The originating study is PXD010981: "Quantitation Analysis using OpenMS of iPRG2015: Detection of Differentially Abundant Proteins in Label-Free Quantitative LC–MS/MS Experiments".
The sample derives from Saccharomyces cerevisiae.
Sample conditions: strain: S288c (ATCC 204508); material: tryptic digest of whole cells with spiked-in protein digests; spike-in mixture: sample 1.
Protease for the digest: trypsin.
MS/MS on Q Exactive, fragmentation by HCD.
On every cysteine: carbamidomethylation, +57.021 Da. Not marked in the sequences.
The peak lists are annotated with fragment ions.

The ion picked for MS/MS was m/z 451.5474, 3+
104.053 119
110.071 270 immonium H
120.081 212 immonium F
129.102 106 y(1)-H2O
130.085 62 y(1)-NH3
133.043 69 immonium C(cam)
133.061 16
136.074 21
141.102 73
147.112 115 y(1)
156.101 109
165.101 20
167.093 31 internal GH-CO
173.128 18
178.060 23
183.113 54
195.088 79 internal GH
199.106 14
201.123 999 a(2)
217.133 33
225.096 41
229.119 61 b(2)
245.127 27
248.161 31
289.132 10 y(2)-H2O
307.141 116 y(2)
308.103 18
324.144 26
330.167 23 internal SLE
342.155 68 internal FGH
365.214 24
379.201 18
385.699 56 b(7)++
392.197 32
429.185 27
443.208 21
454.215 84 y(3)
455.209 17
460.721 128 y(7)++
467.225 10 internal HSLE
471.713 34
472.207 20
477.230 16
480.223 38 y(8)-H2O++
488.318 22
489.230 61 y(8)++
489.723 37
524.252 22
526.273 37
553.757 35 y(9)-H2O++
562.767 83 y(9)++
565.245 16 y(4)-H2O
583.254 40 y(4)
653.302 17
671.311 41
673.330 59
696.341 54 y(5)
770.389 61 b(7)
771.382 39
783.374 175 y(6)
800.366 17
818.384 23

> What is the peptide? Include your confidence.
1. DIFGHSLEFCK (99%)

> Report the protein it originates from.
mRNA-binding protein PUF3 (PUF3, Q07807), residues 538 to 548.

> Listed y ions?
y1, y2, y3, y4, y5, y6, y7, y8 and y9.

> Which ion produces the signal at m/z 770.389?
The ion observed at m/z 770.389 is b(7). It represents the first 7 residues (DIFGHSL), charge 1+.

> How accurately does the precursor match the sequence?
With a calculated m/z of 451.5483, the error comes to -2.0 ppm.